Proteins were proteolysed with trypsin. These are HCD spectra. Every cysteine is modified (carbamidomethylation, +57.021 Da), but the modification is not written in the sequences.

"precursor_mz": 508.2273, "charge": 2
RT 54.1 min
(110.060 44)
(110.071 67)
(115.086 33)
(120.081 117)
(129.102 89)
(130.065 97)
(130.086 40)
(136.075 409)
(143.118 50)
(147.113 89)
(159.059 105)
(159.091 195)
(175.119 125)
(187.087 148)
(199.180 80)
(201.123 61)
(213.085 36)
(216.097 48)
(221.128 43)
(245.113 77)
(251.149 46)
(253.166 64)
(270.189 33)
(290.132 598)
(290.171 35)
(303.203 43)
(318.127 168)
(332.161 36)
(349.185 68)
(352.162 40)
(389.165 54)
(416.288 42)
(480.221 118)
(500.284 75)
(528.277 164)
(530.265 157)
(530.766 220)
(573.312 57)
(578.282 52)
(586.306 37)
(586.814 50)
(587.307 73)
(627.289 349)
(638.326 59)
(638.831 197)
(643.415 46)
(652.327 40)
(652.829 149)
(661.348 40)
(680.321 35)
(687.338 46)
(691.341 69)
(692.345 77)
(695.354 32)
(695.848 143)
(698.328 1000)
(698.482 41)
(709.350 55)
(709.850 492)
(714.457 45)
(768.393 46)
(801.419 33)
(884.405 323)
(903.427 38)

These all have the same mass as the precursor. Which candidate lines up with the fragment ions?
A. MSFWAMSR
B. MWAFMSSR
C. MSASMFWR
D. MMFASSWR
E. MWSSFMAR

MWAFMSSR (B). Ion types: b and y; matched: 2 for A, 8 for B, 2 for C, 2 for D and 4 for E.

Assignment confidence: 99%
Ion assignments:
- y1 +R, 175.12
- y3 +SS, 349.19
- y4 +M, 480.22
- y5 +F, 627.29
- y6 +A, 698.33
- y7 +W, 884.41
- b2 +MW, 318.13
- b3 +A, 389.17
- y3-NH3, 332.16
- y6-H2O, 680.32
- a2, 290.13
- Imm-F, 120.08
- Imm-W, 159.09